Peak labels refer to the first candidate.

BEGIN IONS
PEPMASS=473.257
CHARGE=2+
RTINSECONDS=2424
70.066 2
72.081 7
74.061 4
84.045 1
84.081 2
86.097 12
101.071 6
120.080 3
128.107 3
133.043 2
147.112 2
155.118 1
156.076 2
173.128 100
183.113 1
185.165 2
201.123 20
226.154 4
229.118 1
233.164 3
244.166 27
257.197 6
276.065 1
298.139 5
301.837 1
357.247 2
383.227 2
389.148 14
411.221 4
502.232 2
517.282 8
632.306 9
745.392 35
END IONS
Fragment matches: 70.066 -> Imm-P, 72.081 -> Imm-V, 74.061 -> a1, 84.081 -> Imm-K-NH3, 86.097 -> Imm-L/I, 133.043 -> Imm-C(cam), 147.112 -> y1, 173.128 -> a2, 183.113 -> b2-H2O, 201.123 -> b2, 226.154 -> y2-H2O, 229.118 -> internal LD, 244.166 -> y2, 276.065 -> internal DC[Carbamidomethyl], 357.247 -> y3, 389.148 -> internal LDC[Carbamidomethyl], 411.221 -> b4-H2O, 502.232 -> internal LDC[Carbamidomethyl]L, 517.282 -> y4, 632.306 -> y5, 745.392 -> y6
Candidates, best first:
* TVLDC[Carbamidomethyl]LPK: near certain, 99%
Modifications: carbamidomethylation on C5 | Chemical formula: C41H72N10O13S | Cleavages seen: 6 of 7 | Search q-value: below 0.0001 | Source protein: Chromosome disjunction protein 3 (SMACR_02796, A0A8S9A0Y7) | Taxon: Sordaria macrospora | Residues whose order the peaks leave open: T1-V2

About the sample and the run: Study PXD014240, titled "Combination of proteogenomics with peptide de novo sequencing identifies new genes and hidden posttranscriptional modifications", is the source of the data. Species of origin: Sordaria macrospora. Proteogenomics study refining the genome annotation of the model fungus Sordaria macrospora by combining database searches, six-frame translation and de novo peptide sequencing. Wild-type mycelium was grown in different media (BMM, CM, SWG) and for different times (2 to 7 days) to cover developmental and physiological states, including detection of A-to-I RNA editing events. Peptides were produced with trypsin as the protease.